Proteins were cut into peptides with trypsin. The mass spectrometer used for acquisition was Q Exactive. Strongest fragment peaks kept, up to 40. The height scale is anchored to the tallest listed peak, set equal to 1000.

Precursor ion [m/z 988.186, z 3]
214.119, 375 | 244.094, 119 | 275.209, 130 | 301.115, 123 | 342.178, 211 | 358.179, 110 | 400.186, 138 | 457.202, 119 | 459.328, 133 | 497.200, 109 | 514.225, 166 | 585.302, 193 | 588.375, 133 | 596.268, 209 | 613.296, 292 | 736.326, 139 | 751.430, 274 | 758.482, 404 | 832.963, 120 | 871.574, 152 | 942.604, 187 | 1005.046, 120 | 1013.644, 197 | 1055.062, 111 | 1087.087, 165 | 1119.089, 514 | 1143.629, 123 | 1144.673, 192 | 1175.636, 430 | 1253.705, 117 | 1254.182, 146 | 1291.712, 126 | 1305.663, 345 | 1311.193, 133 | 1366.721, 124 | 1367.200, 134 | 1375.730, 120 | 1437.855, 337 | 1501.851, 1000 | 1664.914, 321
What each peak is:
y2 +KK: 275.209
y4 +AI: 459.328
y5 +E: 588.375
y7 +GI: 758.482
y8 +L: 871.574
y9 +A: 942.604
y10 +A: 1013.644
y11 +M: 1144.673
y12 +M[Oxidation]: 1291.712
y14 +PL: 1501.851
y14++: 751.430
y15 +Y: 1664.914
y15++: 832.963
y19++: 1055.062
y21++ +GA: 1119.089
y22++ +I: 1175.636
y25++ +DGV: 1311.193
b2 +NV: 214.119
b3 +Q: 342.178
b4 +D: 457.202
b5 +G: 514.225
b6 +V: 613.296
y14-CH4SO: 1437.855
y21-CH4SO++: 1087.087
y22-CH4SO++: 1143.629
y26-NH3++: 1366.721
b5-NH3: 497.200
b6-NH3: 596.268
a6: 585.302
QD internal: 244.094
QDG internal: 301.115
PLM[Oxidation] internal: 358.179
VQDG internal: 400.186
Best match: NVQDGVIGATSQQYPLM[Oxidation]MAALGIEAIKK
Estimated probability: 90%
Could also be: NVQDGVIGATSQQYPLMM[Oxidation]AALGIEAIKK, probability 10%
The site of the modification is ambiguous.
Modified residues: oxidation on M17 | Molecular formula: C129H216N34O41S2 | Calculated mass: 2961.5304 Da | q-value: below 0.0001